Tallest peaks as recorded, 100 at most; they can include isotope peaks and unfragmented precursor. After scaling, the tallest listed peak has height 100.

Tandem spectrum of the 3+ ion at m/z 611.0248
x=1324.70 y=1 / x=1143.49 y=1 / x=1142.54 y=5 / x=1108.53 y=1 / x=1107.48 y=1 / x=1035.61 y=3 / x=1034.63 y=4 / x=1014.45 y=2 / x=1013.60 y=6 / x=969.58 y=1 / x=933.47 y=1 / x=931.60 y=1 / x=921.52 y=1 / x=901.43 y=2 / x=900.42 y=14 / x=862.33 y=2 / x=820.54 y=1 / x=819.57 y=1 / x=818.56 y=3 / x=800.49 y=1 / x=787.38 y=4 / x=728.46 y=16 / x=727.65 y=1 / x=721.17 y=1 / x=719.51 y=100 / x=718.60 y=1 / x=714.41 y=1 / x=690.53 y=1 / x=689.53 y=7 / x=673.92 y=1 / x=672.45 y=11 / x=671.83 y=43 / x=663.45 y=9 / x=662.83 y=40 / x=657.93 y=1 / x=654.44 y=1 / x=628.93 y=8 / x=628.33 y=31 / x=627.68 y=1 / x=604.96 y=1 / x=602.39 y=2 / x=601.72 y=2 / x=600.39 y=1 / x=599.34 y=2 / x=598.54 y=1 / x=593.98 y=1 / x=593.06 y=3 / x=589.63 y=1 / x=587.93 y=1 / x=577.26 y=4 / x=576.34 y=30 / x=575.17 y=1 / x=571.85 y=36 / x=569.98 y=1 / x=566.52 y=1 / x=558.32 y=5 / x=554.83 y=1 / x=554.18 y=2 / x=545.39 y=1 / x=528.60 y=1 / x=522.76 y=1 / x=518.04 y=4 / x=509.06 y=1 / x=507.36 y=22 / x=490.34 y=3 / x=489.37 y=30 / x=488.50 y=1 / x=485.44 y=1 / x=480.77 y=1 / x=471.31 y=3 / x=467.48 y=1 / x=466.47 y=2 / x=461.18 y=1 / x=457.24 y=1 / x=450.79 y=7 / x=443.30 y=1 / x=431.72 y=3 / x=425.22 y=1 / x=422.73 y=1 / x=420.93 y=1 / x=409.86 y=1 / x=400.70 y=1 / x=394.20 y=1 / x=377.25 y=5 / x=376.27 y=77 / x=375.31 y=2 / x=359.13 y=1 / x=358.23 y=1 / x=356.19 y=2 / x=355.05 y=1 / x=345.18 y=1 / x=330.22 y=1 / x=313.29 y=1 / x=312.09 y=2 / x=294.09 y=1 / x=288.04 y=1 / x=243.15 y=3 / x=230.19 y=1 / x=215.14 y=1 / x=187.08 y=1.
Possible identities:
1) (+229.16)-QEDNAIIEISLK(+229.16) (99%)
PTMs: a TMT 6/10/11-plex tag on the N-terminus and a TMT 6/10/11-plex tag on K12 | Elemental formula: C75[13C]8H141N17[15N]2O26 | Calculated monoisotopic mass: 1830.0504 Da | Error: +1.2 ppm | Bond coverage: 7 of 11 | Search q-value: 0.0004 | Protein's organism: Homo sapiens | Stretches of unproven order: Q1-A5
Labelled peaks: y1 = 376.27 | y1 iso1 = 377.25 | b6(2+) = 450.79 | y2-H2O = 471.31 | y2 = 489.37 | y2 iso1 = 490.34 | b7(2+) = 507.36 | b8(2+) = 571.85 | y3 = 576.34 | y3 iso1 = 577.26 | b9(2+) = 628.33 | b10-H2O(2+) = 662.83 | b10(2+) = 671.83 | y4 = 689.53 | y4 iso1 = 690.53 | b11-H2O(2+) = 719.51 | b11(2+) or y11-H2O(2+) = 728.46 | b5 = 787.38 | y5 = 818.56 | y5 iso1 = 819.57 | b6 = 900.42 | b6 iso1 = 901.43 | b7 = 1013.60 | b7 iso1 = 1014.45 | b8 = 1142.54 | b8 iso1 = 1143.49

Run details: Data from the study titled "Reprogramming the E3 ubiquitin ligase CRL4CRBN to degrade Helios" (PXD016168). The sample was obtained from Homo sapiens. Experimental condition: run type: fraction series; strain: Jurkat; material: cells; health: T-cell acute lymphoblastic leukemia cell line; time: 4 hours; tmt channels: vehicle (DMSO) x3, ALV1 1 µM, ALV2 1 µM; fraction: 2. The proteins underwent trypsin digestion. Spectra were acquired by CID fragmentation; the instrument was Orbitrap Fusion Lumos. MS2 resolution: low (0.5 m/z tolerance).